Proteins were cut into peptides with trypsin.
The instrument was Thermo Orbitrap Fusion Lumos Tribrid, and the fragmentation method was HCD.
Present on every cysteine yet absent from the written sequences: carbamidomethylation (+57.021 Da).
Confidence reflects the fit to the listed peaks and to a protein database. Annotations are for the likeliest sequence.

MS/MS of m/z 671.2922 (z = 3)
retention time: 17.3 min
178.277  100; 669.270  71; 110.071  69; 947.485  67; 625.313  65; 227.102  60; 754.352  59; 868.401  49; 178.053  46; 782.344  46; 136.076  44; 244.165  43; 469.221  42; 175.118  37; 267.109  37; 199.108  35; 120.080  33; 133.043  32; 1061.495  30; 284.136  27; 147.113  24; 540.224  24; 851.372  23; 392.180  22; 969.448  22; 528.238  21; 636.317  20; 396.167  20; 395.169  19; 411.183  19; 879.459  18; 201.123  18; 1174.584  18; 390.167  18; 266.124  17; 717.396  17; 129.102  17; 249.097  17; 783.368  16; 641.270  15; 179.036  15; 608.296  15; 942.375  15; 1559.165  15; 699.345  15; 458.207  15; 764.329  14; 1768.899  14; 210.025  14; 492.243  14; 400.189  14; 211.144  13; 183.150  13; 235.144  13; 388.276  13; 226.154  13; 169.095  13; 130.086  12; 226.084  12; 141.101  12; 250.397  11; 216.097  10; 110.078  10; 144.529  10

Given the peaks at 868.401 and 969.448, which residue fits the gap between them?
Observed difference: 101.047. Matching residue: threonine (T). Residue mass: 101.048.

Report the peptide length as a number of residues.
17 amino acid residues.

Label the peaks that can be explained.
175.118 → y1 +R
469.221 → y3 +MY
625.313 → y5 +GV
754.352 → y6 +E
868.401 → y7 +N
969.448 → y8 +T
411.183 → b4
540.224 → b5 +E
669.270 → b6 +E
782.344 → b7 +I
942.375 → b8 +C
608.296 → y5-NH3
851.372 → y7-NH3
764.329 → b7-H2O
641.270 → a6
110.071 → imm H
133.043 → imm C(cam)
136.076 → imm Y

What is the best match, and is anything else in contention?
* MAAHEEICTTNEGVMYR 99%

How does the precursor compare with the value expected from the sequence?
Error -2.5 ppm vs. calculated m/z 671.2939.

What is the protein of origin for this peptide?
Fibronectin (FN1, P02751), residues 463 to 479.